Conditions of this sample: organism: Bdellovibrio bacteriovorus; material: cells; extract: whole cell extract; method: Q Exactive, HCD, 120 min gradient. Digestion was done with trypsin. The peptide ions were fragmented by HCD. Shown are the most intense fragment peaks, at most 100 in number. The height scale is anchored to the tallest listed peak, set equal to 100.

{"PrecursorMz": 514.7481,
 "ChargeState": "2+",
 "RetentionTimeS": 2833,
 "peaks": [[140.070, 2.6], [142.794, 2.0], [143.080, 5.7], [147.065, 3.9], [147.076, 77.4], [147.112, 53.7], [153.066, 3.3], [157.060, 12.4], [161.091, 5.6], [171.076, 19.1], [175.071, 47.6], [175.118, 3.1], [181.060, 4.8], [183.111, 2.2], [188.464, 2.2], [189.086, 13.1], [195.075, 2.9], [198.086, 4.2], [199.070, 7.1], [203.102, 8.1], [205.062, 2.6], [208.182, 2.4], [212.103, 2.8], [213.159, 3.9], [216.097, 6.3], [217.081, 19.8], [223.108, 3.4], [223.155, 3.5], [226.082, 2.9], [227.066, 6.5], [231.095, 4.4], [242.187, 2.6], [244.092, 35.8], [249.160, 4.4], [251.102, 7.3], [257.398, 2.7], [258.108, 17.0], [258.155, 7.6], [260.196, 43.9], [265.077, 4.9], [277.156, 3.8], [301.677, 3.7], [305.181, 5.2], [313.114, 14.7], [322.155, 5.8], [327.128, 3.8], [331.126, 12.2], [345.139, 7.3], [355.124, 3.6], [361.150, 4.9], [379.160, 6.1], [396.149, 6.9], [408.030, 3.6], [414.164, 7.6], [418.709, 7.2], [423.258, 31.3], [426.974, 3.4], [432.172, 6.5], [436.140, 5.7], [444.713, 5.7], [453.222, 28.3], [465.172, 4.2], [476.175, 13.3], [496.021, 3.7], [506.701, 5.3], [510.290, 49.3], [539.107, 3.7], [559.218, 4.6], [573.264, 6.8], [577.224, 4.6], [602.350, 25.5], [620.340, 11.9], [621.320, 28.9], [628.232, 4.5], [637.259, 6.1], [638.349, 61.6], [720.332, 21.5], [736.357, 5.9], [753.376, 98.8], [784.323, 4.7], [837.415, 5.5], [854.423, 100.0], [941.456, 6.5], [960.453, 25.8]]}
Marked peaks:
m/z 147.11: y1 +K
m/z 260.20: y2 +L
m/z 423.26: y3 +Y
m/z 510.29: y4 +S
m/z 638.35: y5 +Q
m/z 753.38: y6 +D
m/z 854.42: y7 +T
m/z 941.46: y8 +S
m/z 175.07: b2 +SS
m/z 242.19: y2-H2O
m/z 620.34: y5-H2O
m/z 621.32: y5-NH3
m/z 736.36: y6-NH3
m/z 418.71: y7-H2O^2
m/z 157.06: b2-H2O
m/z 258.11: b3-H2O
m/z 147.08: a2
m/z 161.09: int. ST-CO
m/z 171.08: int. ST-H2O
m/z 189.09: int. ST
m/z 198.09: int. QS-H2O
m/z 199.07: int. TD-H2O
m/z 216.10: int. QS
m/z 217.08: int. TD
m/z 223.11: int. SY-CO
m/z 244.09: int. DQ
m/z 249.16: int. YL-CO
m/z 251.10: int. SY
m/z 277.16: int. YL
m/z 313.11: int. DQS-H2O
m/z 327.13: int. TDQ-H2O
m/z 331.13: int. DQS
m/z 345.14: int. TDQ
m/z 361.15: int. QSY-H2O
m/z 379.16: int. QSY
m/z 432.17: int. STDQ
Sequence: SSTDQSYLK, probability 0.99
Mods: none
Calculated mass: 1027.4822 Da
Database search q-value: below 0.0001
Source protein: Schlafen group 3-like DNA/RNA helicase domain-containing protein (Bd2676, Q6MJU2)
Position in protein: 598-606
Neutral mass: 1027.482 Da